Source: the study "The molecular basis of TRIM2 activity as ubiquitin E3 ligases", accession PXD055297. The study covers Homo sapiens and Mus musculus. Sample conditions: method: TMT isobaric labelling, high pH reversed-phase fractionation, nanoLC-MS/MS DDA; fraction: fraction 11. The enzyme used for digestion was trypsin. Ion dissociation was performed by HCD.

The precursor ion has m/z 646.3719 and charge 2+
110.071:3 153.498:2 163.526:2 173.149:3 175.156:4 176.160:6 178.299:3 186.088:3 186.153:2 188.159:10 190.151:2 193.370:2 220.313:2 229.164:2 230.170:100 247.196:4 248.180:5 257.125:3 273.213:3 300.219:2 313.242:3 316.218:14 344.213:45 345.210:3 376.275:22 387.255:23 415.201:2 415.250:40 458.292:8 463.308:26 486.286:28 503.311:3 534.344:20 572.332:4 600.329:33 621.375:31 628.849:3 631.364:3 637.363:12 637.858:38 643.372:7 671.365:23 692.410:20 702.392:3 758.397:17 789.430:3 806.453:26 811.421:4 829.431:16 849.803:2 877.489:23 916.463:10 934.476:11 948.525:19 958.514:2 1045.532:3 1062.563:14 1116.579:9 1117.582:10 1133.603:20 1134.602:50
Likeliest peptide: (tmt)-NAANASASK(tmt)
Posterior probability: 99%
Elemental formula: C48[13C]8H96N14[15N]2O18
Calculated mass: 1290.7298 Da
Precursor error: -0.4 ppm
Bond coverage: 8 of 8
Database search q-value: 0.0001
Precursor neutral mass: 1290.729 Da
Order not fixed by the main ion series: none
Fragment ions:
186.09,int AN
230.17,whole tag
257.13,int AAN
316.22,a1+
344.21,b1+
376.28,y1+
387.26,a2+
415.25,b2+
458.29,a3+
463.31,y2+
486.29,b3+
534.34,y3+
572.33,a4+
600.33,b4+
621.38,y4+
637.36,parent-H2O++
637.86,parent-NH3++
643.37,a5+
671.37,b5+
692.41,y5+
758.40,b6+
789.43,y6-NH3+
806.45,y6+
811.42,b7-H2O+
829.43,b7+
877.49,y7+
916.46,b8+
948.53,y8+